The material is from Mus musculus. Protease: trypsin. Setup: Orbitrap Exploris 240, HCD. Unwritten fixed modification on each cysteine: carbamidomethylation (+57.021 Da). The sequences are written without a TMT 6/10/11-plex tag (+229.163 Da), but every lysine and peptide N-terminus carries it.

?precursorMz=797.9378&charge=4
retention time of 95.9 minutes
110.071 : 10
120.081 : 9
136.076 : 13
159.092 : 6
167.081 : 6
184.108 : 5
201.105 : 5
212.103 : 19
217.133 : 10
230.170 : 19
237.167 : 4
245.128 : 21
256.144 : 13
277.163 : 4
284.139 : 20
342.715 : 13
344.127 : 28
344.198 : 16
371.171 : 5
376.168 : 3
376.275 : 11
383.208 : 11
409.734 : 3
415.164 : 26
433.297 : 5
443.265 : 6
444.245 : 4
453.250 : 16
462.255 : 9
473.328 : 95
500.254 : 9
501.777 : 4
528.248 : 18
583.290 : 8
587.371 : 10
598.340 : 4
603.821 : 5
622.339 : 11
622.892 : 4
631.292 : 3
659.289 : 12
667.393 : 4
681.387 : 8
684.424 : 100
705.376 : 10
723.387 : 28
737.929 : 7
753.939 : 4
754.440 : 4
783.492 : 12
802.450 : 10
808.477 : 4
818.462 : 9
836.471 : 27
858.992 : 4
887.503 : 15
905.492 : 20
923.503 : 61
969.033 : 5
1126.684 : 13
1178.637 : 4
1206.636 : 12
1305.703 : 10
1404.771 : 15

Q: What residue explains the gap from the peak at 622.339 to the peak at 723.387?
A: Spacing 101.048 -> threonine (T), residue mass 101.048.

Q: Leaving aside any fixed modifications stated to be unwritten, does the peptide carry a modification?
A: Modifications to report: none.

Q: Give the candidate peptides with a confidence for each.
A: SFGTTISPWVVPMDALMPFVVPNPK 99%

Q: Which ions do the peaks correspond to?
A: 120.081 is F immonium, 159.092 is W immonium, 184.108 is internal PN-CO, 212.103 is internal PN, 217.133 is internal PF-CO, 230.170 is tag ion, 237.167 is y2++, 245.128 is internal PF, 256.144 is internal PW-CO, 284.139 is internal PW, 342.715 is y4++, 344.127 is internal PMD, 344.198 is internal PFV, 371.171 is internal SPW, 376.168 is internal MPF, 376.275 is y1+, 383.208 is internal PWV, 415.164 is internal PMDA, 443.265 is internal PFVV, 473.328 is y2+, 528.248 is internal PMDAL, 587.371 is y3+, 622.339 is b4+, 659.289 is internal PMDALM, 667.393 is y4-NH3+, 684.424 is y4+, 705.376 is b5-H2O+, 723.387 is b5+, 783.492 is y5+, 808.477 is a6+, 818.462 is b6-H2O+, 836.471 is b6+, 905.492 is b7-H2O+, 923.503 is b7+, 1126.684 is y8+, 1178.637 is a9+, 1206.636 is b9+, 1305.703 is b10+, 1404.771 is b11+